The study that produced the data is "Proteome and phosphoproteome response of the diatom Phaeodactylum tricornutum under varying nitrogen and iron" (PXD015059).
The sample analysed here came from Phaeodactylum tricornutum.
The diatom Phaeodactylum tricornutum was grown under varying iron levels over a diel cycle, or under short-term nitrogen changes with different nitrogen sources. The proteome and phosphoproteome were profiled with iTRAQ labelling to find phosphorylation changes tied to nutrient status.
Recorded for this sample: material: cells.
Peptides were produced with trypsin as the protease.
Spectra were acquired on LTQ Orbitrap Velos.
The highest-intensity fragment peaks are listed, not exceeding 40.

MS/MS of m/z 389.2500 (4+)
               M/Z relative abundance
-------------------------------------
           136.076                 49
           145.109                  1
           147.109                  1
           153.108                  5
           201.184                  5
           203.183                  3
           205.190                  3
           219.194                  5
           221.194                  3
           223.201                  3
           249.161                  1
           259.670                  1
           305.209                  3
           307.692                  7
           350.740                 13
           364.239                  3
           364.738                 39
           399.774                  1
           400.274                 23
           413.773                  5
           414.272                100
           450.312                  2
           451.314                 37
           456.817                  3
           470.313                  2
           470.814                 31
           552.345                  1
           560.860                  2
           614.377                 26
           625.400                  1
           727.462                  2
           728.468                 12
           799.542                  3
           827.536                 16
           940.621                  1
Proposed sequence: (+304.21)-RGPLVIYK(+304.21) - high
Modifications: an iTRAQ 8-plex tag on the N-terminus and an iTRAQ 8-plex tag on K8
Chemical formula: C59[13C]14H124N18[15N]2O16
Calculated monoisotopic mass: 1552.9915 Da
Mass error: -13.2 ppm
Intensity explained: 82%
Bond coverage: 6 of 7
Measured neutral mass: 1552.971 Da
Order taken from the database: R1-G2
Interpreted peaks:
- 136.08: immonium Y
- 259.67: b(2)²⁺
- 305.21: whole tag
- 307.69: y(2)²⁺
- 364.24: y(3)²⁺
- 364.74: b(4)²⁺
- 413.77: y(4)²⁺
- 414.27: b(5)²⁺
- 451.31: y(1)
- 470.31: y(5)²⁺
- 470.81: b(6)²⁺
- 552.35: b(7)²⁺
- 614.38: y(2)
- 727.46: y(3)
- 728.47: b(4)
- 799.54: a(5)
- 827.54: b(5)
- 940.62: b(6)